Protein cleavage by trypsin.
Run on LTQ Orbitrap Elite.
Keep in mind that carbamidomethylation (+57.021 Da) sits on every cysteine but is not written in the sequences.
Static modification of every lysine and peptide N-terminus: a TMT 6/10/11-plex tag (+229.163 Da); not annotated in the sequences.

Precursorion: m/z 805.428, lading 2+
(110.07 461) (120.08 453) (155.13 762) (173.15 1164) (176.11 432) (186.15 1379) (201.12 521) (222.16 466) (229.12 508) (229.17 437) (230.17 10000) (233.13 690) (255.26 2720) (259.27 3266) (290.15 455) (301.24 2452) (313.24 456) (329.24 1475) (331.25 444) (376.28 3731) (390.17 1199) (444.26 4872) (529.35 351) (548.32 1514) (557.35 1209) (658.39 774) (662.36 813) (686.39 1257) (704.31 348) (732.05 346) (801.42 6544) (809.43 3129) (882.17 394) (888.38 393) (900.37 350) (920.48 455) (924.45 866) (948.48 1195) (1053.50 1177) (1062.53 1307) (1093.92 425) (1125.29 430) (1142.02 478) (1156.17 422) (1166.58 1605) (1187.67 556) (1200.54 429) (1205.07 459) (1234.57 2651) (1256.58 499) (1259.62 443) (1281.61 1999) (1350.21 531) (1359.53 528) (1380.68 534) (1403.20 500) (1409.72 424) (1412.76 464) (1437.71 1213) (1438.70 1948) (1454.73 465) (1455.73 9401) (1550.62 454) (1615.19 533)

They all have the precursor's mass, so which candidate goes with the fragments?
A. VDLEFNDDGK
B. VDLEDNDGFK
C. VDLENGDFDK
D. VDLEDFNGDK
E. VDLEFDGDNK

D = VDLEDFNGDK. Ion types: b and y; matched: 12 for A, 12 for B, 10 for C, 16 for D and 12 for E.

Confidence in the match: near certain
Fragment matches:
- y(1), 376.28
- y(3), 548.32
- y(4), 662.36
- y(5), 809.43
- y(6), 924.45
- y(7), 1053.50
- y(8), 1166.58
- y(9), 1281.61
- b(1), 329.24
- b(2), 444.26
- b(3), 557.35
- b(4), 686.39
- b(5), 801.42
- b(6), 948.48
- b(7), 1062.53
- b(9), 1234.57
- a(1), 301.24
- a(3), 529.35
- a(4), 658.39
- a(6), 920.48
- internal DL-CO, 201.12
- internal DL, 229.12
- immonium F, 120.08
- cleaved tag, 230.17